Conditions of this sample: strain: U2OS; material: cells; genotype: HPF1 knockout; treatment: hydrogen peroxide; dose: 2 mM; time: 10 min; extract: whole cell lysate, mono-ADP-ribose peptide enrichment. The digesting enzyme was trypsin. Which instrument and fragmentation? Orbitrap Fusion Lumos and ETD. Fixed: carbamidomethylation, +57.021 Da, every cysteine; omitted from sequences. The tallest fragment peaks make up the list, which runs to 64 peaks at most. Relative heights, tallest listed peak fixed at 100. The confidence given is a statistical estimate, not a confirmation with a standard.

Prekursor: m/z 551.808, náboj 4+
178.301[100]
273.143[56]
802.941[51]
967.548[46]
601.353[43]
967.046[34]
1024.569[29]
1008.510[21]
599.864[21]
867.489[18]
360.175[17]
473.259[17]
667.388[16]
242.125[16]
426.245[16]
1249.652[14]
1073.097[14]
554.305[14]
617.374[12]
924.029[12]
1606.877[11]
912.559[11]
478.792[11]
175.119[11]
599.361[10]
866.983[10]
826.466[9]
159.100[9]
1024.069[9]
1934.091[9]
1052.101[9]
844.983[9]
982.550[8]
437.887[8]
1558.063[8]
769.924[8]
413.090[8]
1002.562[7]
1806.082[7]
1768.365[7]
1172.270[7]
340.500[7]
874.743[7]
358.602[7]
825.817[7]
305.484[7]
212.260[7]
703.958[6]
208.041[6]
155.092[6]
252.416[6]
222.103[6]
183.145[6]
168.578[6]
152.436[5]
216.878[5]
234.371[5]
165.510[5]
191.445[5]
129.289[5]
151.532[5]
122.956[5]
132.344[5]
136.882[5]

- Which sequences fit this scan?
  1. HSIAQLDPEALGNIKKLSNR - very high, 99%

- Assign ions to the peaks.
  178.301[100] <?>
273.143[56] <z2+>
802.941[51] <c15++>
967.548[46] <c18++ isotope>
601.353[43] <z5+>
967.046[34] <c18++>
1024.569[29] <?>
1008.510[21] <c9+>
599.864[21] <?>
867.489[18] <c16++ isotope>
360.175[17] <z3+>
473.259[17] <z4+>
667.388[16] <c6+>
242.125[16] <c2+>
426.245[16] <c4+>
1249.652[14] <c12+>
1073.097[14] <?>
554.305[14] <c5+>
617.374[12] <y5+>
924.029[12] <?>
1606.877[11] <?>
912.559[11] <?>
478.792[11] <z8++>
175.119[11] <y1+>
599.361[10] <z11++>
866.983[10] <c16++>
826.466[9] <z15++>
159.100[9] <z1+>
1024.069[9] <c19++>
1934.091[9] <?>
1052.101[9] <?>
844.983[9] <?>
982.550[8] <z18++>
437.887[8] <?>
1558.063[8] <?>
769.924[8] <z14++>
413.090[8] <?>
1002.562[7] <?>
1806.082[7] <?>
1768.365[7] <?>
1172.270[7] <?>
340.500[7] <?>
874.743[7] <?>
358.602[7] <?>
825.817[7] <?>
305.484[7] <?>
212.260[7] <?>
703.958[6] <?>
208.041[6] <?>
155.092[6] <c1+>
252.416[6] <?>
222.103[6] <?>
183.145[6] <?>
168.578[6] <?>
152.436[5] <?>
216.878[5] <?>
234.371[5] <?>
165.510[5] <?>
191.445[5] <?>
129.289[5] <?>
151.532[5] <?>
122.956[5] <?>
132.344[5] <?>
136.882[5] <?>